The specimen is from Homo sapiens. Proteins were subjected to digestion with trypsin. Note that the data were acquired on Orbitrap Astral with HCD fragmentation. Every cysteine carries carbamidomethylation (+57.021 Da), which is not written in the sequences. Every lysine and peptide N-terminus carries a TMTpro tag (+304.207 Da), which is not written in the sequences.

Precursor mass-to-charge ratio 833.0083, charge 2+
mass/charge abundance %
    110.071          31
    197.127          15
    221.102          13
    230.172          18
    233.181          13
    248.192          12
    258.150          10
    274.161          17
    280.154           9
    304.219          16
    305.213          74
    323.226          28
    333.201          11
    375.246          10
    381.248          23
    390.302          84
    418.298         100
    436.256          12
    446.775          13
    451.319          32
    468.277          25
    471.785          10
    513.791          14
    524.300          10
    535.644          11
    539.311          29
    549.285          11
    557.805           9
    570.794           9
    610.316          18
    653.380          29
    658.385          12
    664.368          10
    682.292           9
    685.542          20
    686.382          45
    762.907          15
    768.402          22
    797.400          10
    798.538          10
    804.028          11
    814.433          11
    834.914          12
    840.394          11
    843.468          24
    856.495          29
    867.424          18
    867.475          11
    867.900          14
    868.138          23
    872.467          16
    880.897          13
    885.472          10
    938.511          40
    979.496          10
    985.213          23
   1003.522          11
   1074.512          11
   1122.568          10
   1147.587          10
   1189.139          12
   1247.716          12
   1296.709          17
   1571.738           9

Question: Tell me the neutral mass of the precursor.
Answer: 1664.002 Da [(m/z − 1.00728) × 2].

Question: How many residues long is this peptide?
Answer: Residues: 10.

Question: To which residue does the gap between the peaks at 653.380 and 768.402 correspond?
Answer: The two peaks differ by 115.022; this matches aspartate (D), residue mass 115.027.

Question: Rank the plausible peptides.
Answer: IPVIAVDSDK (prob. 0.99)

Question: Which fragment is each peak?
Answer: b1 = 418.298; a1 = 390.302; cleaved tag = 305.213; y6 = 938.511; y1 = 451.319; y3 = 653.380; PVIA internal = 381.248; y4 = 768.402; y9 = 1247.716; y5 = 867.475; b5 = 798.538

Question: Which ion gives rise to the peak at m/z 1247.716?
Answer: The ion y9 accounts for m/z 1247.716: the last 9 residues (PVIAVDSDK), charge 1+.

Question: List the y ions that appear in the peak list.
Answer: y1, y3, y4, y5, y6 and y9.

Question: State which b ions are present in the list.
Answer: b1 and b5.

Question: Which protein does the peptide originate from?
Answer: Peroxisomal bifunctional enzyme (EHHADH, Q08426), residues 321 to 330.